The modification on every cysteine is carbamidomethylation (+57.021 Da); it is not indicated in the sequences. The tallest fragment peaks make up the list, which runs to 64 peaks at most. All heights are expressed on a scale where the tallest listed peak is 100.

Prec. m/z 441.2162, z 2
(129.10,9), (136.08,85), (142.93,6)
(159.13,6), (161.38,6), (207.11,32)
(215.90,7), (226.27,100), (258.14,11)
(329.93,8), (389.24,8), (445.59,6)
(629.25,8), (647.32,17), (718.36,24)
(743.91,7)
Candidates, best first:
* YAEELEK 95%
Modifications: none; Chemical formula: C39H60N8O15; Mass error: +0.0 ppm; Neutral mass: 880.418 Da; Residues whose order the peaks leave open: L5-K7
Explained peaks:
y3	389.24
y5	647.32
y6	718.36
y1-H2O	129.10
y2-H2O	258.14
a2	207.11
imm(Y)	136.08

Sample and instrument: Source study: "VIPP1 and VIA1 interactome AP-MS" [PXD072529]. Organisms in this study: Synechocystis sp. PCC 6803 and Chlamydomonas reinhardtii. Conditions of this sample: extract: co-immunoprecipitation eluate, in-gel trypsin digest. The peptides come from proteins digested with trypsin. Precursor fragmentation: HCD.